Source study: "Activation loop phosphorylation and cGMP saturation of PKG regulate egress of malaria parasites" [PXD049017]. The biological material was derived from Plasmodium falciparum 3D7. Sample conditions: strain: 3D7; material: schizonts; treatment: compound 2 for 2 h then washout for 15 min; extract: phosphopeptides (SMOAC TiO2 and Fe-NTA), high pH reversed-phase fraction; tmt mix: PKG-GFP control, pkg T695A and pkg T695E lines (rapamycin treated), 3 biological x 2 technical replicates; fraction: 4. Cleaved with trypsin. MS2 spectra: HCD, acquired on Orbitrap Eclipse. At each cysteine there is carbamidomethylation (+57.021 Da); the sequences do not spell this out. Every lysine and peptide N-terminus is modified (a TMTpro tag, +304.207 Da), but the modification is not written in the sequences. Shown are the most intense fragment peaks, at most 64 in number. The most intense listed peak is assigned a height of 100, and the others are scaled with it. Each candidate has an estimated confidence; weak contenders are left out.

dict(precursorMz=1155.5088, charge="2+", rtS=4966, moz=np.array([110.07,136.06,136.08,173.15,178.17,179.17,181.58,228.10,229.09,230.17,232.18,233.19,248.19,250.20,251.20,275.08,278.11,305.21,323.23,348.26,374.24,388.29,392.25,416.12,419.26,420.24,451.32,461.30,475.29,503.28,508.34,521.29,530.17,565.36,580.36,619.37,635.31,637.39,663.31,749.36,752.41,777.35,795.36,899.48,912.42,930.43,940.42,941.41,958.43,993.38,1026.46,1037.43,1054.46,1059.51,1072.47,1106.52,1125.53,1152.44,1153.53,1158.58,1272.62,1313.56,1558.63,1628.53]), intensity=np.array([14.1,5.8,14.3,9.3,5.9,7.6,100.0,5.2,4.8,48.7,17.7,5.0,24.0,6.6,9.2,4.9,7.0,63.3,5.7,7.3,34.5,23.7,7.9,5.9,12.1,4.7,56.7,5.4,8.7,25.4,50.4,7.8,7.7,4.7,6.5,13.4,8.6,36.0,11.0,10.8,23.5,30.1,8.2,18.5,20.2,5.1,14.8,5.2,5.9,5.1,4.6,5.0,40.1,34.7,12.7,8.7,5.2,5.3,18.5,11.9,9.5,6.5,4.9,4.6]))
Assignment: S[Phospho]ECNYNVCFDEGK
Assignment confidence: high
Calculated mass: 2308.9991 Da
Error: +1.7 ppm
Organism: Plasmodium falciparum
Residues the ladder does not order: S1-Y5
Peak labels:
* 136.08 = immonium Y
* 275.08 = internal-CN
* 278.11 = internal-NY
* 305.21 = whole tag
* 451.32 = y1
* 503.28 = b2-98
* 508.34 = y2
* 619.37 = y3-18
* 637.39 = y3
* 663.31 = b3-98
* 752.41 = y4
* 777.35 = b4-98
* 899.48 = y5
* 940.42 = b5-98
* 1054.46 = b6-98
* 1059.51 = y6
* 1106.52 = parent-98^2
* 1152.44 = b6
* 1153.53 = b7-98
* 1158.58 = y7
* 1272.62 = y8
* 1313.56 = b8-98